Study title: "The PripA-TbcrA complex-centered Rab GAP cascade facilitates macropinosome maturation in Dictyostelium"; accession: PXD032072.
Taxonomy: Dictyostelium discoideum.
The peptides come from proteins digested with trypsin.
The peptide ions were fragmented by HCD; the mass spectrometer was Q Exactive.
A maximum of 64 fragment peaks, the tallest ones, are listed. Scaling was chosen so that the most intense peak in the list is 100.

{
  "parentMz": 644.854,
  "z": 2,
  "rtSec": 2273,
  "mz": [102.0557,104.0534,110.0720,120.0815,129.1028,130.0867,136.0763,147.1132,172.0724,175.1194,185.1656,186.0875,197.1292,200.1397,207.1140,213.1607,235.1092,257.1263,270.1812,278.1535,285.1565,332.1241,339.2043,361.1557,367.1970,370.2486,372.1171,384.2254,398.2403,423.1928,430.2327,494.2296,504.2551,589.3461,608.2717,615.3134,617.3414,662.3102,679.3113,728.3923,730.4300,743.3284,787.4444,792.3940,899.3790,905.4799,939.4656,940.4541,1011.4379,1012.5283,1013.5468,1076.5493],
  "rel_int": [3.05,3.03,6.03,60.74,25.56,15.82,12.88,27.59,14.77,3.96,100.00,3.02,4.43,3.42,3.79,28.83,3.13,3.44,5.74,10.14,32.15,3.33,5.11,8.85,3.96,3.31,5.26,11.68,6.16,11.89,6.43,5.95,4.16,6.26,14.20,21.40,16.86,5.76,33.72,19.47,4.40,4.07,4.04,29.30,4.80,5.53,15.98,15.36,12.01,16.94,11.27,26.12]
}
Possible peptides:
- VIGNLIANAM[Oxidation]EK: 99%
Intensity explained: 66% | Bond coverage: 10 of 11 | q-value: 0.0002 | From protein: 60 kDa heat shock protein, mitochondrial (hspA, Q54J97) | Protein positions: 174-185
Fragment matches:
185.1656 → a2
679.3113 → y6
285.1565 → IGN internal
792.3940 → y7
213.1607 → b2
147.1132 → y1
1076.5493 → y10
129.1028 → y1-18
615.3134 → y6-64
728.3923 → y7-64
130.0867 → y1-17
172.0724 → GN internal
608.2717 → y5
423.1928 → y3
384.2254 → b4
1013.5468 → b10
430.2327 → y4-64
398.2403 → IGNL internal
494.2296 → y4
270.1812 → b3
905.4799 → y8
367.1970 → b4-17
257.1263 → ANA internal
102.0557 → imm. E
104.0534 → imm. M
186.0875 → AN internal